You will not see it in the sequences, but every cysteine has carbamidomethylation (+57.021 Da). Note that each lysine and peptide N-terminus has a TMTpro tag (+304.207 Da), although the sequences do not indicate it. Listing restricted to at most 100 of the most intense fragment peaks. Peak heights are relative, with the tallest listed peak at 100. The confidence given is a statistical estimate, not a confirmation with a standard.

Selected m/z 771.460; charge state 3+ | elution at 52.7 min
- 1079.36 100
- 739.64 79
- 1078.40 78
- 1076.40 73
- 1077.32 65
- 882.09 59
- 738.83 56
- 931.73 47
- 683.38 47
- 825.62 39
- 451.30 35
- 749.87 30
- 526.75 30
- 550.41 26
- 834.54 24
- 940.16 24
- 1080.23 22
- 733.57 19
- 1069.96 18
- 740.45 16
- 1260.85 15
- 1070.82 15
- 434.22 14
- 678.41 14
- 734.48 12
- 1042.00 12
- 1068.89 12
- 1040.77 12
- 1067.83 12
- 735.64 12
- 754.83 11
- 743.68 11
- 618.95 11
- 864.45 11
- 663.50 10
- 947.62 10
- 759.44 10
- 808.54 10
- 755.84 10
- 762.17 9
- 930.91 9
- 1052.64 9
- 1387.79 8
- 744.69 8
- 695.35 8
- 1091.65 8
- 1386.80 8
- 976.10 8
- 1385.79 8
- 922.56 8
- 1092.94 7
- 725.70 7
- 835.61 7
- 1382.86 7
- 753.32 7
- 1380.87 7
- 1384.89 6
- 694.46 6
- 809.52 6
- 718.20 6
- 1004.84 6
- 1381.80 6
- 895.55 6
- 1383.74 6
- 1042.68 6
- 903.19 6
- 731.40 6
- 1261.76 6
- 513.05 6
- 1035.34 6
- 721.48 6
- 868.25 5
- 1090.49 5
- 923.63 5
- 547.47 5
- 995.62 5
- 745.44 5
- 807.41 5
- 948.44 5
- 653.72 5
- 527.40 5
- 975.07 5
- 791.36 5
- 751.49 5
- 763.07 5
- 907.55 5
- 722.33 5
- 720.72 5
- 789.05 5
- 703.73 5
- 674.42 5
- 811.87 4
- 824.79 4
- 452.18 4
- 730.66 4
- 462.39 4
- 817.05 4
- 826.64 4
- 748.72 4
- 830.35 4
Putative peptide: EGKEPSEIGNLVK - 0.99
Calculated mass: 2311.3569 Da | Matched intensity: 36% | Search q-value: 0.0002 | Source protein: Microtubule-actin cross-linking factor 1, isoforms 1/2/3/4/5 (MACF1, Q9UPN3) | Measured neutral mass: 2311.358 Da | Residues whose order the peaks leave open: G2-K3, P5-S6, G9-N10
Marked peaks: 434.22 = b1, 451.30 = y1, 452.18 = y1 M+1, 526.75 = b4 2+, 550.41 = y2, 618.95 = b6 2+, 663.50 = y3, 683.38 = b7 2+, 695.35 = y10 2+, 739.64 = b8 2+, 759.44 = b9-H2O 2+ or y4-H2O, 825.62 = b10 2+, 834.54 = y5, 835.61 = y5 M+1, 882.09 = b11 2+, 895.55 = a3, 931.73 = b12 2+, 940.16 = y12 2+, 947.62 = y6, 948.44 = y6 M+1, 1052.64 = b4, 1260.85 = y9, 1261.76 = y9 M+1

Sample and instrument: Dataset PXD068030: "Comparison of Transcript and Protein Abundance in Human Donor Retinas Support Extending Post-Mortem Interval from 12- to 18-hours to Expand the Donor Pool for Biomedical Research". Sample organism: Homo sapiens. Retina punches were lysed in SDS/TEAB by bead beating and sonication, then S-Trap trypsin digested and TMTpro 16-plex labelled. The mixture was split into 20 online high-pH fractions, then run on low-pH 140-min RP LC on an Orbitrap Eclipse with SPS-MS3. Sample conditions: material: retina (macular punch inferior to fovea); mixed in multiplex: post-mortem interval 12 h and 18 h, 7 donors; fraction: high pH fraction 27% acetonitrile. Digest: trypsin. Recorded with CID fragmentation (instrument: Orbitrap Eclipse). Low-resolution MS/MS; allow 0.5 m/z on fragment masses.